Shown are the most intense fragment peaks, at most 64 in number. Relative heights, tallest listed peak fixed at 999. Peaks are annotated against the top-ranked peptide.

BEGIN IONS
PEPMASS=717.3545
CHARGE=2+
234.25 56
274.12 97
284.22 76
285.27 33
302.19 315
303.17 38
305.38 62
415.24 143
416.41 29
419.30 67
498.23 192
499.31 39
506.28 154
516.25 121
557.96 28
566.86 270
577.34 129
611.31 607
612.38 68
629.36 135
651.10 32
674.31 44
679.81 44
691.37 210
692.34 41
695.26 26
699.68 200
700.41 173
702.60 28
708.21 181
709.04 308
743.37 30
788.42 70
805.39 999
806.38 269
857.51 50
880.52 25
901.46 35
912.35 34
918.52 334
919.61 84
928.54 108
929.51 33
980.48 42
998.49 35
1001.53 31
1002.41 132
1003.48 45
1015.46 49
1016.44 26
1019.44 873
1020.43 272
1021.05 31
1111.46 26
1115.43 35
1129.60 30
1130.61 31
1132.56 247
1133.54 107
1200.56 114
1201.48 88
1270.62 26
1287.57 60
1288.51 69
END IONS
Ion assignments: y2 +SK at 234.25, y4 +NA at 419.30, y5 +S at 506.28, y6 +A at 577.34, y7 +N at 691.37, y8 +N at 805.39, y9 +I at 918.52, y10 +T at 1019.44, y11 +I at 1132.56, y11^2 at 566.86, b2 +DW at 302.19, b3 +I at 415.24, b4 +T at 516.25, b5 +I at 629.36, b6 +N at 743.37, b7 +N at 857.51, b8 +A at 928.54, b9 +S at 1015.46, b10 +N at 1129.60, b11 +A at 1200.56, b12 +S at 1287.57, y7-NH3 at 674.31, y8-NH3 at 788.42, y9-NH3 at 901.46, y10-H2O at 1001.53, y10-NH3 at 1002.41, b2-H2O at 284.22, b4-H2O at 498.23, b5-H2O at 611.31, b9-NH3 at 998.49, b10-H2O at 1111.46, b12-NH3 at 1270.62, a2 at 274.12, prec-H2O^2 at 708.21, b3 M+1 at 416.41, b4-H2O M+1 at 499.31, y7 M+1 at 692.34, y8 M+1 at 806.38, y9 M+1 at 919.61, b8 M+1 at 929.51, y10-NH3 M+1 at 1003.48, b9 M+1 at 1016.44, y10 M+1 at 1020.43, y11 M+1 at 1133.54, b11 M+1 at 1201.48
ID: DWITINNASNASK
Confidence in the match: 0.99
Modifications: none; Elemental formula: C61H96N18O22; Matched intensity: 84%; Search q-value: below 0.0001; Measured neutral mass: 1432.694 Da; Order not fixed by the main ion series: D1-W2

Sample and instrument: The study covers Bathymodiolus thermophilus and Bathymodiolus azoricus. Sample details: material: gill tissue. Cleaved with trypsin. Expect fragment mass errors of up to 0.5 m/z.